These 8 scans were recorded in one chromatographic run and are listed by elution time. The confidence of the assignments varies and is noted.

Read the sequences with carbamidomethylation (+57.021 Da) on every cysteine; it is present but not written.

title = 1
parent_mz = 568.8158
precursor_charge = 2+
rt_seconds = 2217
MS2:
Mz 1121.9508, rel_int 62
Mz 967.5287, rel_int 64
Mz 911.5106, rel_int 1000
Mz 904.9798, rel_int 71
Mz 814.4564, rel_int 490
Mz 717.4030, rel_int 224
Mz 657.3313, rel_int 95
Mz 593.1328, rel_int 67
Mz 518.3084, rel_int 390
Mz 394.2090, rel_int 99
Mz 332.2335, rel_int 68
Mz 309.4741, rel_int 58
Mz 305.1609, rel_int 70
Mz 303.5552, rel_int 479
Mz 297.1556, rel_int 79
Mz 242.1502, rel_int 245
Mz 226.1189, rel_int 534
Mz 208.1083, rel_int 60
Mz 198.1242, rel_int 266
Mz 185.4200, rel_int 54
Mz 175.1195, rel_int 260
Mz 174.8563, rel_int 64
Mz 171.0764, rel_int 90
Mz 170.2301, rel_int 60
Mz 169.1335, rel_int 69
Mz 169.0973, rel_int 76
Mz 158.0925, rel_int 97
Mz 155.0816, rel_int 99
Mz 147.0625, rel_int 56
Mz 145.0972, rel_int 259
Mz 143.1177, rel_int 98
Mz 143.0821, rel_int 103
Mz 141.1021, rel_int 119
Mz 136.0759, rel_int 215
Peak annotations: 141.10 int PA-CO, 158.09 y1-NH3, 169.10 int PA, 175.12 y1, 198.12 a2, 208.11 b2-H2O, 226.12 b2, 297.16 int PAQ, 305.16 b3-H2O, 394.21 int QPPA, 518.31 y4, 717.40 y6, 814.46 y7, 911.51 y8
Proposed peptide: PQPPAQPVFR, probability 99%
Organism: Equus caballus

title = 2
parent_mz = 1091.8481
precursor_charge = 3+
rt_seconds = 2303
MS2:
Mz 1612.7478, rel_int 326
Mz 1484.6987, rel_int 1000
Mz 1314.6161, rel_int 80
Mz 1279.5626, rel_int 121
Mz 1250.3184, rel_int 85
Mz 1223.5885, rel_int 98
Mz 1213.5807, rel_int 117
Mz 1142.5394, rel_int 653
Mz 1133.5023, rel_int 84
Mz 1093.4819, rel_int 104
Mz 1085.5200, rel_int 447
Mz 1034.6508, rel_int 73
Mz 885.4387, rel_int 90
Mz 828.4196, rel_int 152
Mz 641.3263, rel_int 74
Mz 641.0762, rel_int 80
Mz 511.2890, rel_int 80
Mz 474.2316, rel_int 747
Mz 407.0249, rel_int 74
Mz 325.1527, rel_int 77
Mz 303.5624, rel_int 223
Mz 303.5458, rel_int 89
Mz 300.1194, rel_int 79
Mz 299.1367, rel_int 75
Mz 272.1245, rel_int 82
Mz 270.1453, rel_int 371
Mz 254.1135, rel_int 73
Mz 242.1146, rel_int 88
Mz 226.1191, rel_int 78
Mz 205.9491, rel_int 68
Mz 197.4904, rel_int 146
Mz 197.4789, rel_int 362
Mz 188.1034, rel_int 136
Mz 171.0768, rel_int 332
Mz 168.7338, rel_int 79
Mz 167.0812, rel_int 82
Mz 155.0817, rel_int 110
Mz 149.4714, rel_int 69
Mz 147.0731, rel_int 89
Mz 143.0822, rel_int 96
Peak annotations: 143.08 int GP(ox)-CO, 155.08 b2, 171.08 int GP(ox), 242.11 b3, 254.11 int P(ox)GT-H2O, 270.15 int P(ox)GV, 272.12 int P(ox)GT, 299.14 b4, 300.12 int GEP(ox), 474.23 y4, 511.29 int P(ox)GVLGA, 828.42 y8, 885.44 y9, 1085.52 y11, 1093.48 b12, 1133.50 b13-NH3, 1142.54 y12, 1213.58 y13, 1279.56 b14, 1314.62 y14, 1484.70 y16, 1612.75 y18
Proposed peptide: GPSGP(ox)P(ox)GPDGNKGEP(ox)GVLGAP(ox)GTAGP(ox)SGPSGLP(ox)GER, probability 15%; alternatively GPSGPP(ox)GP(ox)DGNKGEP(ox)GVLGAP(ox)GTAGP(ox)SGPSGLP(ox)GER, probability 15%
The doubt is over which residue is modified.

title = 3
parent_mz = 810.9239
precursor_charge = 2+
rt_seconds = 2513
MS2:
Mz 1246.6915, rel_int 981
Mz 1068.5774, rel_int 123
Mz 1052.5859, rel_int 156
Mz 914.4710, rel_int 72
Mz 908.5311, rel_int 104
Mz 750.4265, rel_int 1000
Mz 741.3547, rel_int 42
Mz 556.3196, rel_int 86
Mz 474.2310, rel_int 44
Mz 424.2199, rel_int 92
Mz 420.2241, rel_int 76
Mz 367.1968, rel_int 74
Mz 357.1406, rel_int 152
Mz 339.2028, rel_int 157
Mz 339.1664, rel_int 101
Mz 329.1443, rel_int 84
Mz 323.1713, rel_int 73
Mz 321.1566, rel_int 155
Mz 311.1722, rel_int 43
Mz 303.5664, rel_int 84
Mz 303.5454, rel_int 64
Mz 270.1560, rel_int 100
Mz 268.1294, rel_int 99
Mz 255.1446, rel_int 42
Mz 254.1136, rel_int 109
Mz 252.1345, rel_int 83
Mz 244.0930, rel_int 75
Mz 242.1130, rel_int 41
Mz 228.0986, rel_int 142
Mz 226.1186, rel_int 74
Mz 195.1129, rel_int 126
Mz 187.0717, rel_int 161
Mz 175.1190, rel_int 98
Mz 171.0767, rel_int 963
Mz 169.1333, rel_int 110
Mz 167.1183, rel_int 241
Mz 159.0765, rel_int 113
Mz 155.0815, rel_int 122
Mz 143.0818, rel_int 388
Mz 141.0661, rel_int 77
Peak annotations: 159.08 a2, 175.12 y1, 187.07 b2, 255.14 y2-NH3, 311.17 int GPVG, 329.14 a4, 357.14 b4, 556.32 y6, 908.53 y10, 1052.59 y12, 1246.69 y14-H2O
Proposed peptide: GEP(ox)GP(ox)VGSVGPVGAVGPR, probability 40%

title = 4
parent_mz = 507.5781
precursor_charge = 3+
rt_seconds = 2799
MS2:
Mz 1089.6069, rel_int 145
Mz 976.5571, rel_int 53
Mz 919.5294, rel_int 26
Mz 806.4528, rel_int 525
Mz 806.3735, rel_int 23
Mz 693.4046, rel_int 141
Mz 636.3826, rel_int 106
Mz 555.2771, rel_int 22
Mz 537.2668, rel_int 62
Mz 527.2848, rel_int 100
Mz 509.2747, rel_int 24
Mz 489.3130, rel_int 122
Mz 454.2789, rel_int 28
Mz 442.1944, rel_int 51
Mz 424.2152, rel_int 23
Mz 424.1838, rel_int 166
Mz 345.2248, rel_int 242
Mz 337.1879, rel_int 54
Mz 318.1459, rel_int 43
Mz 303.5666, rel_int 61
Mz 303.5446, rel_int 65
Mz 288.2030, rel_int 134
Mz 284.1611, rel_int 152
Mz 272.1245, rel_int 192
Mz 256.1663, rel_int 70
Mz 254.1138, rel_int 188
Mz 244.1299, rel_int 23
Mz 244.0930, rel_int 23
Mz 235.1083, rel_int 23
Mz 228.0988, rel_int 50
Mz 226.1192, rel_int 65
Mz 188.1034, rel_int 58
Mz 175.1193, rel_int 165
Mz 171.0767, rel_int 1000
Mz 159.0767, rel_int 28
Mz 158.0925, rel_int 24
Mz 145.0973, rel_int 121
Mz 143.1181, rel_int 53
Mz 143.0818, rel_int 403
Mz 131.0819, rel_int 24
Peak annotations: none
Proposed peptide: no peptide assigned

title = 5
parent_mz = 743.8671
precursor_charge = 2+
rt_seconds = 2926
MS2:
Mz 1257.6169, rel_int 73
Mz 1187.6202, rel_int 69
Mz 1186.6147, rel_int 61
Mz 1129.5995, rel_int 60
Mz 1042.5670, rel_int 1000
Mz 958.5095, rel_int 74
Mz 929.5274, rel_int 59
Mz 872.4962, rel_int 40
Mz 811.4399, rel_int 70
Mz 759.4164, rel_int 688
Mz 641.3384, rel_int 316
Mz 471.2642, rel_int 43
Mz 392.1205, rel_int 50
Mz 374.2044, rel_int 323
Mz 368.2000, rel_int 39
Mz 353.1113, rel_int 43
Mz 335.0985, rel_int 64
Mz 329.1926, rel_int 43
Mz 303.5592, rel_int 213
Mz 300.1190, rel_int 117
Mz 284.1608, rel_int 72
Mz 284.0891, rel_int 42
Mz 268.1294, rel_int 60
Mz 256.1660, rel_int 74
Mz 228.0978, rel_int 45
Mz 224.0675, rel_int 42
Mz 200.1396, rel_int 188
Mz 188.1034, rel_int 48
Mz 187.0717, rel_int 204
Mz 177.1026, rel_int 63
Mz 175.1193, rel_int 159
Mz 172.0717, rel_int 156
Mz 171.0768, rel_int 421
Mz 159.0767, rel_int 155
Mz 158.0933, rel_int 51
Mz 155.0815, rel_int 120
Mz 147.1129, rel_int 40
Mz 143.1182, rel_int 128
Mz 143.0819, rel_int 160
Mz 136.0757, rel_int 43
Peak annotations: 143.08 int P(ox)G-CO, 155.08 int GP, 158.09 y1-NH3, 159.08 a2, 171.08 int P(ox)G, 172.07 int NG, 175.12 y1, 187.07 b2, 284.09 b3-NH3, 284.16 int P(ox)GL, 329.19 y3, 759.42 y7, 872.50 y8, 929.53 y9, 1042.57 y10, 1129.60 y11, 1186.61 y12, 1187.62 y12 iso1
Proposed peptide: GENGSP(ox)GLP(ox)GFLGPR, probability 75%

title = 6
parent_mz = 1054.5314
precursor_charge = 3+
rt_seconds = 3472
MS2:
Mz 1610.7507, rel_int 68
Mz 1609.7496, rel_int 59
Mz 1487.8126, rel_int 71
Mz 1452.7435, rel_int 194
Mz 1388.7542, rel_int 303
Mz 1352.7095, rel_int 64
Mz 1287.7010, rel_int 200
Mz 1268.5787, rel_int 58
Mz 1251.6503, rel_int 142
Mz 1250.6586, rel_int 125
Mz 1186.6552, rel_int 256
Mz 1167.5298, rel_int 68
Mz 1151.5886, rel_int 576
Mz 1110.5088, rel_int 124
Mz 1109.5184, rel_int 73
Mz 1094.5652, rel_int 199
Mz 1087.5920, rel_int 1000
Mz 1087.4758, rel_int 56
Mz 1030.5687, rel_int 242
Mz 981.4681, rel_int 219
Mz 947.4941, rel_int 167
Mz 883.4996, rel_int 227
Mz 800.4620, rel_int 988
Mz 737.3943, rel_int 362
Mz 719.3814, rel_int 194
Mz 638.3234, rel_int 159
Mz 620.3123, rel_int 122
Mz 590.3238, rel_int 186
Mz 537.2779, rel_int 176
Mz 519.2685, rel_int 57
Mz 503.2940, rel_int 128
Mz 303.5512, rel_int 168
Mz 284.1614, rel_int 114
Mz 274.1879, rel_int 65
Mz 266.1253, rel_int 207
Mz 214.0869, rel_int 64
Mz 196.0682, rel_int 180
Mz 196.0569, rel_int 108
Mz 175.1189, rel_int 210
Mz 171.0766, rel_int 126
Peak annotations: 175.12 y1, 266.13 b2, 274.19 y2, 503.29 y4, 519.27 b5-H2O, 537.28 b5, 590.32 y5, 620.31 b6-H2O, 638.32 b6, 719.38 b7-H2O, 737.39 b7, 800.46 y7, 883.50 y8-CH4SO, 947.49 y8, 981.47 b9, 1030.57 y9-CH4SO, 1087.59 y10-CH4SO, 1094.57 y9, 1110.51 b10, 1151.59 y10, 1167.53 b11, 1186.66 y11-CH4SO, 1250.66 y11, 1268.58 b12, 1287.70 y12-CH4SO, 1388.75 y13-CH4SO, 1452.74 y13, 1609.75 b16, 1610.75 b16 iso1
Proposed peptide: HQGTITVN(deam)EEGTQAAAVTTVGFM(ox)PLSTQVR at M+1, probability 90%
Organism: Equus caballus

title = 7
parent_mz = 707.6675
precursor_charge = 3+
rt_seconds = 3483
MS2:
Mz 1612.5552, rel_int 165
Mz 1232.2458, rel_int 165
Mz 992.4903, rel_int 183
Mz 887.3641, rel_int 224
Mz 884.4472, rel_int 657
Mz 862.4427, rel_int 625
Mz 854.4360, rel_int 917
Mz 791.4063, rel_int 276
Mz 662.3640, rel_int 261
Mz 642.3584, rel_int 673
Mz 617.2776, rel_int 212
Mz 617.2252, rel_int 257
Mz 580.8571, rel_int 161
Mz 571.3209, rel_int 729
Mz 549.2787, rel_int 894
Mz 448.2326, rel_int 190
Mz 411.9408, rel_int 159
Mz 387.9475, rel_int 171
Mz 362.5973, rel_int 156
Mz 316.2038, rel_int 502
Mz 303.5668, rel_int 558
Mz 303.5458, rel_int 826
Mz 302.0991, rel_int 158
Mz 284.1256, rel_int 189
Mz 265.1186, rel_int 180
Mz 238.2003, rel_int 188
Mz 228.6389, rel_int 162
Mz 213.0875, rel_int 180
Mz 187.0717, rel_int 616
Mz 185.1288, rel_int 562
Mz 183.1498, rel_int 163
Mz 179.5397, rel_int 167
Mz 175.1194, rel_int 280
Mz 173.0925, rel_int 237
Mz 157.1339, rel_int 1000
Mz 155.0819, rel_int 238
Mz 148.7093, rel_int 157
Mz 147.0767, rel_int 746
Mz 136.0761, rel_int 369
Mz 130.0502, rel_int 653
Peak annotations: 157.13 a2, 175.12 y1, 185.13 b2, 448.23 y3, 549.28 y4, 617.23 int P(ox)GGEME, 617.28 y10-H2O++, 662.36 y5, 791.41 y6, 862.44 y7
Proposed peptide: AIIESP(ox)GGEMEEAELTSWR, probability 50%; alternatively AIIESPGGEM(ox)EEAELTSWR, probability 40%
The doubt is over which residue is modified.
Organism: Equus caballus

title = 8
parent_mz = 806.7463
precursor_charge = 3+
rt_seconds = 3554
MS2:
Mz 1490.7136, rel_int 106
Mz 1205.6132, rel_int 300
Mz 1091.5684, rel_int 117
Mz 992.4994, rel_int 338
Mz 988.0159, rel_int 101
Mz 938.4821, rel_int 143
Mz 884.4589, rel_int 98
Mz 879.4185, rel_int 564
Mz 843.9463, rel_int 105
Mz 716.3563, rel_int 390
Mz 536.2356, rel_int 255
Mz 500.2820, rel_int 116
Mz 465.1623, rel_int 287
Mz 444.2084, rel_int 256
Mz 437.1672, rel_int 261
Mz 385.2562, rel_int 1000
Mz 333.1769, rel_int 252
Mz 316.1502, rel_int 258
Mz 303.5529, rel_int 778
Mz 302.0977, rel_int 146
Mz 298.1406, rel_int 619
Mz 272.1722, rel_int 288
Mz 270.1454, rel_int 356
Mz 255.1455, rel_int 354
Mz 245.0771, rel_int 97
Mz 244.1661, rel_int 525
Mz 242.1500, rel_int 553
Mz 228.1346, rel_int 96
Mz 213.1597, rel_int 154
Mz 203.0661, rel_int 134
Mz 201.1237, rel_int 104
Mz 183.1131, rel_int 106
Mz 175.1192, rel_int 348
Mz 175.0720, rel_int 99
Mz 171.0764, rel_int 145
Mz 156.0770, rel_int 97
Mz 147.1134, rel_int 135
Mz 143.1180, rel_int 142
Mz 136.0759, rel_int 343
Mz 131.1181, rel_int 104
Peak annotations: 136.08 Imm-Y, 175.07 a2, 175.12 y1, 183.11 int SL-H2O, 201.12 int SL, 203.07 b2, 213.16 int VI, 228.13 int QV, 242.15 int LQ, 245.08 int ED, 255.15 y2-NH3, 272.17 y2, 298.14 b3-H2O, 316.15 b3, 385.26 y3, 444.21 b4, 500.28 y4, 716.36 y6, 879.42 y7, 938.48 y16++, 988.02 y17++, 992.50 y8, 1091.57 y9
Proposed peptide: DSLQVSTPLRN(deam)N(deam)VIYSEDLPR, probability 35%

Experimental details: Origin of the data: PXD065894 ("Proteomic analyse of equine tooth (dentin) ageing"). Sample origin: Equus caballus. Digested with trypsin. Acquisition instrument: Q Exactive HF.